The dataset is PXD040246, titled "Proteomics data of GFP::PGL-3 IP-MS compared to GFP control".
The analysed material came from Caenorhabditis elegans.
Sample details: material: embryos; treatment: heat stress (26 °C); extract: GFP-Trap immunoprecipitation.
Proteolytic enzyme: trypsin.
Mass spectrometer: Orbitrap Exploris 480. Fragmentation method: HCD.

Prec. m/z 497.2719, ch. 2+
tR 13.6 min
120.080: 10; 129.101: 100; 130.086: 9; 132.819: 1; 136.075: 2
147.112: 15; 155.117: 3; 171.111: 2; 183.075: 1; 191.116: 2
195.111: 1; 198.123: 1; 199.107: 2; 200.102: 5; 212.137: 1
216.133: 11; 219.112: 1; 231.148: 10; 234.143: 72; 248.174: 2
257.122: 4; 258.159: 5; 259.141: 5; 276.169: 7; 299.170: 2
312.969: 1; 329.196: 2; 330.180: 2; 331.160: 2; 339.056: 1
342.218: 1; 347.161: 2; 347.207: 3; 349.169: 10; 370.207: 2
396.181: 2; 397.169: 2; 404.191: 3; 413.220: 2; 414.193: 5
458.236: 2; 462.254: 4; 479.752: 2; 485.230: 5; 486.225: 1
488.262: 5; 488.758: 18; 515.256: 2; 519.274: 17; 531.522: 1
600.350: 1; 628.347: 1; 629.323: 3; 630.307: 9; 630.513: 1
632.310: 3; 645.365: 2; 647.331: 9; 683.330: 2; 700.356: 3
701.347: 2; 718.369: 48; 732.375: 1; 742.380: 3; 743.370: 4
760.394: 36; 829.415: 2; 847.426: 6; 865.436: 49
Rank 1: KFAQGLDSK (99%)
Mods: none | Molecular formula: C44H72N12O14 | Theoretical neutral mass: 992.5291 Da | Intensity explained: 91% | From protein: Guanyl-specific ribonuclease pgl-3 (pgl-3, G5EBV6) | Residues: 427-435 | Species: Caenorhabditis elegans | Precursor neutral mass: 992.529 Da | Stretches of unproven order: none
Annotated peaks: imm(F) 120.080, y1-H2O 129.101, y1-NH3 130.086, y1 147.112, int(GL) 171.111, int(FA-CO) 191.116, int(AQ) 200.102, y2-H2O 216.133, int(FA) 219.112, y2 234.143, a2 248.174, int(AQG) 257.122, b2-H2O 258.159, b2-NH3 259.141, b2 276.169, int(QGL) 299.170, b3-H2O 329.196, b3-NH3 330.180, y3-H2O 331.160, b3 347.207, y3 349.169, int(AQGL) 370.207, int(FAQG) 404.191, int(QGLD) 414.193, b4-NH3 458.236, y4 462.254, parent-H2O^2 488.262, parent-NH3^2 488.758, b5-NH3 515.256, y5 519.274, b6-NH3 628.347, y6-H2O 629.323, y6-NH3 630.307, b6 645.365, y6 647.331, y7-H2O 700.356, y7-NH3 701.347, y7 718.369, b7-H2O 742.380, b7-NH3 743.370, b7 760.394, b8-H2O 829.415, b8 847.426, y8 865.436